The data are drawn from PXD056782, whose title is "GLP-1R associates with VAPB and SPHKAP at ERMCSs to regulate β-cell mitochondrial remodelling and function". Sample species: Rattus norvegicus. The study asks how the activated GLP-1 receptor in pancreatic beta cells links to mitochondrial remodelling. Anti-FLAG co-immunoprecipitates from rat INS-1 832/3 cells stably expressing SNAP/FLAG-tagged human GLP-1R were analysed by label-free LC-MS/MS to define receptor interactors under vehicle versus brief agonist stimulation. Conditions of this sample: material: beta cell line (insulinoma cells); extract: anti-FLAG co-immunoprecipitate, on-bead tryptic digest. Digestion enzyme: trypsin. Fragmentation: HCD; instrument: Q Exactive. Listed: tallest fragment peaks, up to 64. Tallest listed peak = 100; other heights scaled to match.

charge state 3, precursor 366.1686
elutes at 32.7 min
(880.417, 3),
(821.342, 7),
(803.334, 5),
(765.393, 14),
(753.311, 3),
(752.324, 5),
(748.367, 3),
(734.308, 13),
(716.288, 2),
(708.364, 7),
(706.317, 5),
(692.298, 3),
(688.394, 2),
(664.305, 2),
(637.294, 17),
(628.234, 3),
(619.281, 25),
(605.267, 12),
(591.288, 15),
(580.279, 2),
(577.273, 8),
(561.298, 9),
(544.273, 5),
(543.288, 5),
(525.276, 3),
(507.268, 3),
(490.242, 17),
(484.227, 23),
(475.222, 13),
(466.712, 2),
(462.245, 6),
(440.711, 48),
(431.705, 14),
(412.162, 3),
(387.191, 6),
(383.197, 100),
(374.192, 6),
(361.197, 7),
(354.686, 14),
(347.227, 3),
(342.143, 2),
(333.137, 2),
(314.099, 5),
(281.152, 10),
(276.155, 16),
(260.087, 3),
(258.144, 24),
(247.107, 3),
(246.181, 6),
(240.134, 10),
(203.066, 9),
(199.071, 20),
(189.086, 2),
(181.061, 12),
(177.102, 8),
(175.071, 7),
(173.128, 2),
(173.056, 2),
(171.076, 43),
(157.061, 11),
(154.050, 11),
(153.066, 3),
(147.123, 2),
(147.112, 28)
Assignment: ESDGFREEK
Match confidence: secure
Other contenders: none
PTMs: none; Neutral mass: 1095.484 Da
Fragment assignments:
(880.417, 3) (y7),
(821.342, 7) (b7),
(803.334, 5) (b7-H2O),
(765.393, 14) (y6),
(753.311, 3) (?),
(752.324, 5) (?),
(748.367, 3) (y6-NH3),
(734.308, 13) (?),
(716.288, 2) (?),
(708.364, 7) (y5),
(706.317, 5) (?),
(692.298, 3) (b6),
(688.394, 2) (?),
(664.305, 2) (a6),
(637.294, 17) (?),
(628.234, 3) (?),
(619.281, 25) (?),
(605.267, 12) (?),
(591.288, 15) (?),
(580.279, 2) (?),
(577.273, 8) (?),
(561.298, 9) (y4),
(544.273, 5) (y4-NH3),
(543.288, 5) (y4-H2O),
(525.276, 3) (?),
(507.268, 3) (?),
(490.242, 17) (internal GFRE),
(484.227, 23) (y8++),
(475.222, 13) (y8-H2O++),
(466.712, 2) (?),
(462.245, 6) (?),
(440.711, 48) (y7++),
(431.705, 14) (y7-H2O++),
(412.162, 3) (?),
(387.191, 6) (y3-H2O),
(383.197, 100) (y6++),
(374.192, 6) (y6-H2O++),
(361.197, 7) (internal GFR),
(354.686, 14) (y5++),
(347.227, 3) (?),
(342.143, 2) (?),
(333.137, 2) (?),
(314.099, 5) (b3-H2O),
(281.152, 10) (y4++),
(276.155, 16) (y2),
(260.087, 3) (internal SDG),
(258.144, 24) (y2-H2O),
(247.107, 3) (?),
(246.181, 6) (?),
(240.134, 10) (?),
(203.066, 9) (internal SD),
(199.071, 20) (b2-H2O),
(189.086, 2) (a2),
(181.061, 12) (?),
(177.102, 8) (?),
(175.071, 7) (internal SD-CO),
(173.128, 2) (?),
(173.056, 2) (internal DG),
(171.076, 43) (?),
(157.061, 11) (?),
(154.050, 11) (?),
(153.066, 3) (?),
(147.123, 2) (?),
(147.112, 28) (y1)